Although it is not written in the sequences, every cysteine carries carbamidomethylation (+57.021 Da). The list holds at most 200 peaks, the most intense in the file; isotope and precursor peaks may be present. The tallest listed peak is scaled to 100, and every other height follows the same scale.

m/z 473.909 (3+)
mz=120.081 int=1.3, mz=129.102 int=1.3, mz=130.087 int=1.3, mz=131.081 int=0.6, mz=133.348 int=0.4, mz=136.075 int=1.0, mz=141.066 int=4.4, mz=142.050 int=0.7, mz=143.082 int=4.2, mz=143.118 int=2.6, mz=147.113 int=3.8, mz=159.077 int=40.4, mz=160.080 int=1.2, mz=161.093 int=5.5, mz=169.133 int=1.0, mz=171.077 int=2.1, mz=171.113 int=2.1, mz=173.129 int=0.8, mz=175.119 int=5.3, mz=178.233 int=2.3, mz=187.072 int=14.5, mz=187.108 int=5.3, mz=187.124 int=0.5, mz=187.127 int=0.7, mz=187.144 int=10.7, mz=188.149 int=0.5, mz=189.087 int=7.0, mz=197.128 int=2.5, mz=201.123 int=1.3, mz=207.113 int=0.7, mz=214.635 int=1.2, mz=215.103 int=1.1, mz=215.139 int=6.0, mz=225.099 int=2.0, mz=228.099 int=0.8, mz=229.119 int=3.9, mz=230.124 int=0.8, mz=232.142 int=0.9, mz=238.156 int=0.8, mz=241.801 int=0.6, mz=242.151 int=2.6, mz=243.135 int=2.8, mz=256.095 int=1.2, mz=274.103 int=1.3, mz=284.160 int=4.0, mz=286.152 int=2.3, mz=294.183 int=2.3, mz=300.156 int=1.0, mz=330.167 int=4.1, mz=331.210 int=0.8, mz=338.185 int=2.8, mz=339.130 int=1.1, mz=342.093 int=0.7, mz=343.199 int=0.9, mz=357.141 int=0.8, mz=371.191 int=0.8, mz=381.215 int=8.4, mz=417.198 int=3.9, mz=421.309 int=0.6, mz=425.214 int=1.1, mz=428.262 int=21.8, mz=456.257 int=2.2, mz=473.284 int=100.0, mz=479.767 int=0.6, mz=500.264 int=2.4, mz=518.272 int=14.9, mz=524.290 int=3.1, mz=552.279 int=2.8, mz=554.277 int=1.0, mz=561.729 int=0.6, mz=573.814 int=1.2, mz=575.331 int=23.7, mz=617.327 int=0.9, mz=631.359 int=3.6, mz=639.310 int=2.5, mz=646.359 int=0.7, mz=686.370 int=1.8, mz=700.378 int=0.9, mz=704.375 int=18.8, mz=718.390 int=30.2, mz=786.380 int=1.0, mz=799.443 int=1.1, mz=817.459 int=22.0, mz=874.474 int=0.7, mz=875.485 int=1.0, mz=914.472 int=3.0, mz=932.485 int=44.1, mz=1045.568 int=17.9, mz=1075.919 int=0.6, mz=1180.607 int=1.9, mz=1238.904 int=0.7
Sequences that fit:
- DASTLDVSIHSFK - very high, 99%
Modifications: none | Elemental formula: C62H98N16O22 | Intensity explained: 55% | Bonds covered: 11 of 12 | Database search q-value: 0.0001 | From protein: Anillin-like isoform X1 (LOC113494262, A0A7E5VJE7) | Residues: 292-304 | Measured neutral mass: 1418.705 Da
Assignments:
120.081 imm(F)
129.102 y1-H2O
130.087 y1-NH3
147.113 y1
159.077 a2
160.080 a2 M+1
161.093 internal-ST-CO
171.077 internal-ST-H2O
173.129 internal-SI-CO
187.072 b2
187.108 internal-VS
187.144 internal-TL-CO
188.149 internal-TL-CO M+1
189.087 internal-ST
197.128 internal-TL-H2O
201.123 internal-SI
215.103 internal-DV
215.139 internal-TL
225.099 internal-HS
229.119 internal-LD
230.124 internal-LD M+1
256.095 b3-H2O
274.103 b3
294.183 y2
330.167 internal-TLD
338.185 internal-SIH
357.141 b4-H2O
381.215 y3
417.198 internal-STLD
425.214 internal-SIHS
500.264 y4-H2O
518.272 y4
573.814 y10^2+
617.327 y11^2+
631.359 y5
700.378 y6-H2O
718.390 y6
799.443 y7-H2O
817.459 y7
914.472 y8-H2O
932.485 y8
1045.568 y9

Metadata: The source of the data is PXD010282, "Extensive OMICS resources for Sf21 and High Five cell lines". Species in the dataset: Spodoptera frugiperda and Trichoplusia ni. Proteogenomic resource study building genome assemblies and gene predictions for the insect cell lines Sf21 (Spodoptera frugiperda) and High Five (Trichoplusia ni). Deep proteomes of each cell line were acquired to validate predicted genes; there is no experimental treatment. Sample conditions: strain: High Five; material: cells; extract: tryptic peptides, high pH reversed-phase prefractionated; method: MaxQuant Andromeda peak list, HCD FTMS. Digestion was done with trypsin. Note that fragments of known charge are reported as if singly charged.